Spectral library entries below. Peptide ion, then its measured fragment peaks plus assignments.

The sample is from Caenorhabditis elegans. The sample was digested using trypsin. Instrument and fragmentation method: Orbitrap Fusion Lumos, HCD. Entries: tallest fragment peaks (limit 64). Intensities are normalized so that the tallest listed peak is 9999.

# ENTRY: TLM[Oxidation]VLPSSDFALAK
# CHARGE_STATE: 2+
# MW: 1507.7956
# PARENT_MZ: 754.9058
120.081|886 "F immonium"
129.102|673 "y1-H2O"
130.086|419 "y1-NH3"
136.076|354
147.113|995 "y1"
169.133|546
178.242|779
180.103|713
187.144|1025 "a2"
191.120|700 "int FA-CO"
197.129|355 "b2-H2O"
200.141|548 "y2-H2O"
215.139|1040 "b2"
218.151|521 "y2"
219.116|1318 "int FA"
247.111|1095 "int M[Oxidation]V"
251.150|438
260.197|384
261.129|669 "int LM[Oxidation]"
282.052|339
288.137|418
331.235|756 "y3"
335.733|368
360.196|1306 "int LM[Oxidation]V"
362.175|2746 "b3"
384.154|793
386.212|373
387.153|836 "int PSSD"
443.233|433 "b4-H2O"
459.295|492
461.245|1786 "b4"
515.171|363
515.260|454
549.344|857 "y5"
559.287|358
574.337|404
577.275|361
605.262|870 "int PSSDFA"
628.348|900
641.840|757
701.416|521
707.357|531
718.345|1323
737.352|411
761.389|426
789.376|496
807.386|552
829.474|601
838.435|483 "y8"
861.430|570
907.458|687
925.420|446
935.486|9999 "y9"
958.471|351
975.467|523
1012.485|625
1014.549|665
1039.466|472
1048.565|2357 "y10"
1065.562|507
1088.550|548
1112.534|383
1147.634|1367 "y11"
1230.650|527
Estimated probability: 0.99

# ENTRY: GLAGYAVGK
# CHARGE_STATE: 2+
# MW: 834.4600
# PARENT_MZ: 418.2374
110.072|1645
120.072|539
120.081|8637
129.102|1593 "y1-H2O"
130.087|633 "y1-NH3"
136.076|2483 "Y immonium"
143.105|475
143.118|9999 "a2"
147.113|1337 "y1"
148.073|676
157.135|466
158.093|518
165.103|527
171.113|3940 "b2"
173.129|912
175.120|3591
178.248|576
185.165|800
197.128|541
201.124|666
204.135|3996 "y2"
217.098|1926
221.092|741
223.108|5458
223.157|1789
226.119|1589
234.123|599
234.147|555
245.093|1182
251.152|953
262.121|965
271.178|886
286.141|877
288.204|2390
289.159|614
292.131|3747 "int AGY"
292.693|705
303.205|3232 "y3"
325.188|1615
335.173|1207
360.119|496
363.168|3879 "int AGYA"
374.243|2023 "y4"
377.143|489
387.273|2981
391.198|523 "int GYAV"
403.165|1171
434.243|922
458.312|4094
459.068|485
487.797|650
517.274|574
537.305|707 "y5"
573.339|6210
584.311|986
584.382|1623
590.330|660
594.328|3945 "y6"
634.382|868
652.345|803
665.366|6440 "y7"
670.357|3408
687.383|5571
697.404|2033
Estimated probability: 0.99

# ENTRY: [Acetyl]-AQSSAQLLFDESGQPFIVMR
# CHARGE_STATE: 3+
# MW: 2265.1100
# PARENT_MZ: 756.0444
112.815|397
114.056|649 "b1"
120.081|1118 "F immonium"
175.119|704 "y1"
178.246|1198
198.087|582
220.737|590
242.114|2242 "b2"
263.105|799 "int FD"
306.162|1154 "y2"
311.132|926 "b3-H2O"
355.197|941
374.170|746 "int QSSA"
380.159|697
381.723|944 "y6++"
382.223|1010
385.423|675
387.218|776 "y3-H2O"
398.168|1427 "b4-H2O"
405.230|1329 "y3"
469.207|1382 "b5-H2O"
518.314|966 "y4"
539.021|612
665.384|688 "y5"
728.367|2583 "b7"
762.436|9999 "y6"
890.478|748
947.515|2018 "y8"
1034.554|2333 "y9"
1146.578|825 "y10-NH3"
1163.597|906 "y10"
1278.638|1025 "y11"
1279.617|1243
1425.681|1586 "y12"
1538.774|875 "y13"
Estimated probability: 0.99

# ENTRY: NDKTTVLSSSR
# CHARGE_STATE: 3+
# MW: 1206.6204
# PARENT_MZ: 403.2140
112.088|218 "R-NH3 immonium"
129.103|514
136.583|355
141.941|234
145.600|316
150.563|262
158.092|617 "y1-NH3"
169.280|325
175.119|1404 "y1"
178.242|804
201.124|340 "int TV"
245.126|892 "y2-NH3"
262.153|843 "y2"
284.160|359 "y8+++"
296.127|392
319.689|326
323.135|304
341.151|371 "b3-NH3"
349.185|2121 "y3"
358.174|595 "b3"
404.947|417
418.209|1158 "y4-H2O"
419.188|720 "y4-NH3"
420.996|6738
423.203|630
436.217|9999 "y4"
441.212|578 "b4-H2O"
459.221|502 "b4"
524.249|451
525.241|417
531.289|907 "y5-H2O"
542.262|1050 "b5-H2O"
549.302|4282 "y5"
560.272|1196 "b5"
631.341|426 "y6-NH3"
641.329|1179 "b6-H2O"
659.344|1023 "b6"
743.353|376
Estimated probability: 0.99